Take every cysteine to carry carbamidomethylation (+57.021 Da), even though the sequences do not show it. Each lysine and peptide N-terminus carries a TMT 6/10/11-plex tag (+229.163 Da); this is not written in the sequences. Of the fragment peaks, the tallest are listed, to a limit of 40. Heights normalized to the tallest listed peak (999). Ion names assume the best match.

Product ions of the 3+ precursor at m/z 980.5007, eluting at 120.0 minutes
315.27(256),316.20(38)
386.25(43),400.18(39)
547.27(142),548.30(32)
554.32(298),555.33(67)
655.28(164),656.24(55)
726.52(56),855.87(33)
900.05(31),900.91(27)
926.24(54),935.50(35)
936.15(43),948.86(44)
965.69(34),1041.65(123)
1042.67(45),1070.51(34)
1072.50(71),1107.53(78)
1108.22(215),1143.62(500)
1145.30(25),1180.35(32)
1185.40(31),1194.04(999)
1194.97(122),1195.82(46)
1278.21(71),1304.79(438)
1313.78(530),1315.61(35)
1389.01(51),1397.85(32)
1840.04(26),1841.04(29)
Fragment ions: 315.27 [y3 +PAQ] | 386.25 [y4 +A] | 554.32 [y6 +PA] | 655.28 [y7 +T] | 726.52 [y8 +A] | 1070.51 [y12] | 400.18 [b2 +AV] | 547.27 [b3 +F] | 1041.65 [b9] | 900.05 [b18^2+] | 935.50 [b19^2+ +A] | 1107.53 [b23^2+] | 1194.04 [b25^2+ +AT] | 548.30 [b3 13C] | 555.33 [y6 13C] | 656.24 [y7 13C] | 1042.67 [b9 13C]
Candidate peptides: {"AVFPPAASAPATATSSAAASDAAATPAAPAQ": "fairly confident"}
Modifications: only the fixed ones; Chemical formula: C125[13C]4H204N33[15N]O44; Monoisotopic mass: 2938.4875 Da; Precursor error: -2.5 ppm; Share of listed intensity explained: 50%; Organism: Paratrimastix pyriformis; Measured neutral mass: 2938.480 Da; Residues whose order the peaks leave open: A1-V2, P4-A9, P10-A18, S20-A23, P26-A27, P29-Q31

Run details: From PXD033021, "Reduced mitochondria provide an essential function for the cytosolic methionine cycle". The sample derives from Paratrimastix pyriformis. Recorded for this sample: material: cells; tmt channels: differential centrifugation subcellular fractions (LOPIT). The peptides result from digestion with trypsin. Mass spectrometer: Orbitrap Fusion. Fragmentation method: CID. MS2 resolution: low (0.5 m/z tolerance).